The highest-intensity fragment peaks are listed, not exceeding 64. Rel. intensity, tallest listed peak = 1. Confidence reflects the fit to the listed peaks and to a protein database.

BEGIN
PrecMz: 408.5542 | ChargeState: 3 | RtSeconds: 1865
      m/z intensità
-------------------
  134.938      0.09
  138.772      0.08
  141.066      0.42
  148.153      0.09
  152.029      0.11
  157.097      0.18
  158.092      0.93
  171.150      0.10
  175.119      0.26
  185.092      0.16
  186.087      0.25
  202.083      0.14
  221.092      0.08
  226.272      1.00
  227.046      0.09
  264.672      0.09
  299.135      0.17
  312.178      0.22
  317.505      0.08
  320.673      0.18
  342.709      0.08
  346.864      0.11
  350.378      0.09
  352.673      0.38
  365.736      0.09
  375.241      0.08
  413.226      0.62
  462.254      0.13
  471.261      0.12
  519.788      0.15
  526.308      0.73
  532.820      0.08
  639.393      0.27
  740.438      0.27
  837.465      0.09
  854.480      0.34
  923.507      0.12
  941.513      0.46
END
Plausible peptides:
1. NAPSNTLLTHR (confidence 0.99)
Chemical formula: C51H86N18O17
Monoisotopic mass: 1222.6418 Da
Mass error: -0.9 ppm
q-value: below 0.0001
Observed mass: 1222.641 Da
Ions assigned: {"175.119": "y_1", "312.178": "y_2", "413.226": "y_3", "526.308": "y_4", "639.393": "y_5", "740.438": "y_6", "854.480": "y_7", "941.513": "y_8", "471.261": "y_8^2+", "519.788": "y_9^2+", "186.087": "b_2", "837.465": "y_7-NH3", "923.507": "y_8-H2O", "462.254": "y_8-H2O^2+", "158.092": "a_2", "157.097": "int PS-CO", "185.092": "int PS", "202.083": "int SN", "299.135": "int PSN"}

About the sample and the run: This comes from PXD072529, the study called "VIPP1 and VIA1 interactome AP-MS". Species listed for the study: Synechocystis sp. PCC 6803 and Chlamydomonas reinhardtii. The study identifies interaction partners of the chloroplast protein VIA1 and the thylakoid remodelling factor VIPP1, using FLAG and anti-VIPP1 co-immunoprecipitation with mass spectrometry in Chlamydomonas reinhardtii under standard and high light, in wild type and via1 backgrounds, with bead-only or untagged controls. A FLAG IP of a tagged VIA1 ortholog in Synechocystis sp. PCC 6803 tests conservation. Conditions of this sample: extract: co-immunoprecipitation eluate, in-gel trypsin digest. The protease used was trypsin. Fragmentation | HCD.